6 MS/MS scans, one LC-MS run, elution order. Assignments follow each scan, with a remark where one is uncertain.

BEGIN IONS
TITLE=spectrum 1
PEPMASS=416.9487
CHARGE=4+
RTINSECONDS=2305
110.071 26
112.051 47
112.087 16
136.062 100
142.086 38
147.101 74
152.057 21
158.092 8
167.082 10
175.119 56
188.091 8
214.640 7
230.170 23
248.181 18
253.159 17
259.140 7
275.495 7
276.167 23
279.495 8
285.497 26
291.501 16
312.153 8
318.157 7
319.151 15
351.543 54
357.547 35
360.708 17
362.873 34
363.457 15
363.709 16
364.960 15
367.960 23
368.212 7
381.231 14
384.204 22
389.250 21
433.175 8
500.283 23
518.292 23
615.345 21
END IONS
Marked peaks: 175.119 = y1 +R, 276.167 = y2 +T, 389.250 = y3 +L, 518.292 = y4 +E, 615.345 = y5 +P, 158.092 = y1-NH3, 259.140 = y2-NH3, 500.283 = y4-H2O, 112.087 = Imm-R-NH3, 230.170 = whole tag
Interpretation: [+229.1629]-RS[+79.9663]SRSS[+79.9663]PELTR
ID confidence: very low, 25%
Alternatives: [+229.1629]-RSS[+79.9663]RSS[+79.9663]PELTR - very low, 25%; [+229.1629]-RSSRS[+79.9663]S[+79.9663]PELTR - very low, 25%; [+229.1629]-RS[+79.9663]SRS[+79.9663]SPELTR - very low, 10%
These differ only in where the modification sits.

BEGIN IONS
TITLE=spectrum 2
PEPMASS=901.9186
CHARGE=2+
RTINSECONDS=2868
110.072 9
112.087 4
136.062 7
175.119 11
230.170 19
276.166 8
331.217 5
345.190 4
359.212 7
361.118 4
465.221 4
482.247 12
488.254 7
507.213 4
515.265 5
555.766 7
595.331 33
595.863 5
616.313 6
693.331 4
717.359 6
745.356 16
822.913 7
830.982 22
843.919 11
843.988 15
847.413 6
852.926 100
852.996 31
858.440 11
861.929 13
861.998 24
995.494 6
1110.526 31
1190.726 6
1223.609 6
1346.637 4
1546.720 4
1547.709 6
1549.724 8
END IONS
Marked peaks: 175.119 = y1 +R, 276.166 = y2 +T, 359.212 = b1 +[+229.1629]-E, 488.254 = b2 +E, 616.313 = b3 +Q, 745.356 = b4 +E, 858.440 = b5 +L, 995.494 = b6 +H, 1110.526 = b7 +D, 555.766 = b7^2+, 1223.609 = b8 +I, 345.190 = y3-H3PO4, 482.247 = y4-H3PO4, 595.331 = y5-H3PO4, 847.413 = y7-H3PO4, 1346.637 = y11-H3PO4, 331.217 = a1, 717.359 = a4, 852.926 = p-H3PO4^2+, 110.072 = Imm-H, 112.087 = Imm-R-NH3, 230.170 = whole tag
Interpretation: [+229.1629]-EEQELHDIHS[+79.9663]TR
ID confidence: high, 95%
Alternatives: none found
Calculated monoisotopic mass: 1801.8199 Da
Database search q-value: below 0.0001
Species: Mus musculus
Residues whose order the peaks leave open: H9-S10

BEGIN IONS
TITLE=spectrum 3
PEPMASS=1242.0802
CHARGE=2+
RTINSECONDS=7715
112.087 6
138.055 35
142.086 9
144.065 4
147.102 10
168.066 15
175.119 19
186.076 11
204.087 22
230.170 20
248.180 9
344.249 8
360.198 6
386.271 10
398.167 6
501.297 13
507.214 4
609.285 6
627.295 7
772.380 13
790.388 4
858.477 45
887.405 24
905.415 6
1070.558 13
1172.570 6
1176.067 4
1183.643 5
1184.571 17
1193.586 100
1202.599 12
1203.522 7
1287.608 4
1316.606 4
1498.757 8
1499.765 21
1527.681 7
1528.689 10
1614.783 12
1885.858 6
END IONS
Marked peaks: 175.119 = y1 +R, 360.198 = y3 +GQ, 858.477 = y8, 1070.558 = y10 +PD, 1183.643 = y11 +I, 1498.757 = y13 +WE, 386.271 = b1 +[+229.1629]-R, 501.297 = b2 +D, 772.380 = b5-H3PO4, 887.405 = b6-H3PO4, 1527.681 = b11-H3PO4, 398.167 = internal PDGQ, 112.087 = Imm-R-NH3, 230.170 = whole tag, 1528.689 = b11-H3PO4 13C
Interpretation: [+229.1629]-RDSS[+79.9663]DDWEIPDGQITVGQR
ID confidence: low, 60%
Alternatives: [+229.1629]-RDS[+79.9663]SDDWEIPDGQITVGQR - very low, 35%
These differ only in where the modification sits.
Species: Mus musculus

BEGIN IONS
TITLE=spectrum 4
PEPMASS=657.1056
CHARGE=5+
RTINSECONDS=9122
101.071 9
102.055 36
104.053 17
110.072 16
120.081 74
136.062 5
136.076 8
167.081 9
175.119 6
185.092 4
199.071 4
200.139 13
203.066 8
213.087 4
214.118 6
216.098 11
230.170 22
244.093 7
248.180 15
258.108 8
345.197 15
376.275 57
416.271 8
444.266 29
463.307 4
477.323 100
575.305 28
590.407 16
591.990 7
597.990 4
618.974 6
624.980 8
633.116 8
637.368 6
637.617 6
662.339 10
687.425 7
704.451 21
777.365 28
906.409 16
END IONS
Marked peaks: 376.275 = y1 +K[+229.1629], 477.323 = y2 +T, 590.407 = y3 +I, 704.451 = y4 +N, 345.197 = b1 +[+229.1629]-D, 444.266 = b2 +V, 575.305 = b3 +M, 662.339 = b4 +S, 777.365 = b5 +D, 906.409 = b6 +E, 687.425 = y4-NH3, 416.271 = a2, 167.081 = internal PS-H2O, 185.092 = internal PS, 203.066 = internal SD, 214.118 = internal VN, 216.098 = internal TN, 244.093 = internal NE, 258.108 = internal QE, 101.071 = Imm-Q, 102.055 = Imm-E, 104.053 = Imm-M, 120.081 = Imm-F, 230.170 = whole tag
Interpretation: [+229.1629]-DVMSDETNNEETES[+79.9663]PSQEFVNITK[+229.1629]
ID confidence: low, 60%
Alternatives: [+229.1629]-DVMSDETNNEETESPS[+79.9663]QEFVNITK[+229.1629] - very low, 15%; [+229.1629]-DVMSDETNNEET[+79.9663]ESPSQEFVNITK[+229.1629] - very low, 5%; [+229.1629]-DVMSDET[+79.9663]NNEETESPSQEFVNITK[+229.1629] - very low, 5%
These differ only in where the modification sits.
Species: Mus musculus

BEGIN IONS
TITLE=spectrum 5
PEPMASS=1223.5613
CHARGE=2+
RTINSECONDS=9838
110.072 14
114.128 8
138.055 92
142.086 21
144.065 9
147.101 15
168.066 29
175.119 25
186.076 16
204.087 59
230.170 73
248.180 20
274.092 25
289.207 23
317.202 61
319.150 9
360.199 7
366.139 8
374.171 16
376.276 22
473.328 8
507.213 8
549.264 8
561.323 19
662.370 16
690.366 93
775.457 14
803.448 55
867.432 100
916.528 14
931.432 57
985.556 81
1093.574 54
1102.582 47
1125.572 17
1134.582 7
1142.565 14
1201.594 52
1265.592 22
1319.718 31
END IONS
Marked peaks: 175.119 = y1 +R, 360.199 = y3 +GQ, 931.432 = y8, 317.202 = b1 +[+229.1629]-S, 561.323 = b3 +PF, 690.366 = b4 +E, 803.448 = b5 +I, 916.528 = b6 +I, 867.432 = y8-CH4SO, 1265.592 = y12-H3PO4, 985.556 = b7-H3PO4, 289.207 = a1, 662.370 = a4, 775.457 = a5, 374.171 = internal PFE, 230.170 = whole tag
Interpretation: [+229.1629]-SPFEIIS[+79.9663]PPAS[+79.9663]PPEM[+15.9949]TGQR
ID confidence: very high, 98%
Alternatives: none found
Calculated monoisotopic mass: 2445.0891 Da
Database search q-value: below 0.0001
Species: Mus musculus
Residues whose order the peaks leave open: P2-F3, S7-S11, P12-T16, G17-Q18

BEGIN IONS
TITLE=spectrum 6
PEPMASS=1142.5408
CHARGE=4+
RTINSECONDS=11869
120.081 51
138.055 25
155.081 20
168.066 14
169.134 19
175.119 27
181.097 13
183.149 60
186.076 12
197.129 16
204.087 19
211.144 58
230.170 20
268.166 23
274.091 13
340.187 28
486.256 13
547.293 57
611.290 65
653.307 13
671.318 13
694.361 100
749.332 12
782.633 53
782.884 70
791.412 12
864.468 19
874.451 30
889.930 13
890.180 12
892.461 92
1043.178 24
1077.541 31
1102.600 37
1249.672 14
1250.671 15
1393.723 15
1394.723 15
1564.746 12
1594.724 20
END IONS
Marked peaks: 175.119 = y1 +R, 611.290 = y5, 547.293 = b3 +[+229.1629]-TSE, 694.361 = b4 +F, 791.412 = b5 +P, 892.461 = b6 +T, 1102.600 = b8 +PL, 1249.672 = b9 +F, 1393.723 = b11 +SG, 874.451 = b6-H2O, 864.468 = a6, 155.081 = internal GP, 169.134 = internal PV-CO, 183.149 = internal PL-CO, 197.129 = internal PV, 211.144 = internal PL, 268.166 = internal GPL, 340.187 = internal PLE, 120.081 = Imm-F, 230.170 = whole tag, 1250.671 = b9 13C, 1394.723 = b11 13C
Interpretation: [+229.1629]-TSEFPTPLFSGPLEPVAC[+57.0215]GSVISEGSPLTEQEESS[+79.9663]PSHDR
ID confidence: low, 40%
Alternatives: [+229.1629]-TSEFPTPLFSGPLEPVAC[+57.0215]GSVISEGSPLTEQEES[+79.9663]SPSHDR - very low, 10%; [+229.1629]-TSEFPTPLFSGPLEPVAC[+57.0215]GSVISEGS[+79.9663]PLTEQEESSPSHDR - very low, 5%
These differ only in where the modification sits.

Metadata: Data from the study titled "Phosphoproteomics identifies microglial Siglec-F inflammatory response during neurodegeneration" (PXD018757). The sample was obtained from Mus musculus. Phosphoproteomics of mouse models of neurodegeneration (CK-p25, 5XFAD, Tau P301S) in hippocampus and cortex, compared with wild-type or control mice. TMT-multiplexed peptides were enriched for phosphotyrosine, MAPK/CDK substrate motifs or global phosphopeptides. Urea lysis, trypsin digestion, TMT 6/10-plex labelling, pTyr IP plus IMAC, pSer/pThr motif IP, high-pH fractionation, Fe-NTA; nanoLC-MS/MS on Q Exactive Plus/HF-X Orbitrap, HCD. Sample details: method: TMT labelled, phosphopeptide enrichment, LC-MS/MS. Proteolysis was carried out with trypsin. Fragmentation: HCD.